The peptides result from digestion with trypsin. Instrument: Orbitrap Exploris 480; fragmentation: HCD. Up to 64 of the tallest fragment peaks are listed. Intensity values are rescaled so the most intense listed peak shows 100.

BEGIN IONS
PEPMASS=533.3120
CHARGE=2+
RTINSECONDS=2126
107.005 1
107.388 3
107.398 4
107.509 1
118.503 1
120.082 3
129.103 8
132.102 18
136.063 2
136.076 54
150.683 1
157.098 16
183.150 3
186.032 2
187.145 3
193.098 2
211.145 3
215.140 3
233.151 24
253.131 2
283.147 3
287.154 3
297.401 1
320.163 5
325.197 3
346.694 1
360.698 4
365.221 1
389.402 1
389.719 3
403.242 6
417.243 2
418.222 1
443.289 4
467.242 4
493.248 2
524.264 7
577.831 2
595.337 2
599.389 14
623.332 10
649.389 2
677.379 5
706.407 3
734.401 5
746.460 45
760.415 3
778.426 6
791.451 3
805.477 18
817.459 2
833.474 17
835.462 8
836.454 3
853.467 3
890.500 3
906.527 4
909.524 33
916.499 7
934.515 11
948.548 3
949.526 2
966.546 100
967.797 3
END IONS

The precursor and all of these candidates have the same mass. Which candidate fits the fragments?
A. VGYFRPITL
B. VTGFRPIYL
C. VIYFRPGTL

VGYFRPITL, choice A. The matched b and y ions number 14 for A, 3 for B and 7 for C.

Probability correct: 99%
Fragment assignments:
ion	m/z
F immonium	120.082
a2+	129.103
y1+	132.102
Y immonium	136.076
b2+	157.098
int PI-CO	183.150
int PI	211.145
y2-H2O+	215.140
y2+	233.151
b3+	320.163
b6++	360.698
y6-NH3++	365.221
b7++	417.243
y4+	443.289
int YFR	467.242
int GYFR	524.264
a5+	595.337
y5+	599.389
b5+	623.332
y6+	746.460
a7+	805.477
b7+	833.474
a8+	906.527
y7+	909.524
b8+	934.515
y8-NH3+	949.526
y8+	966.546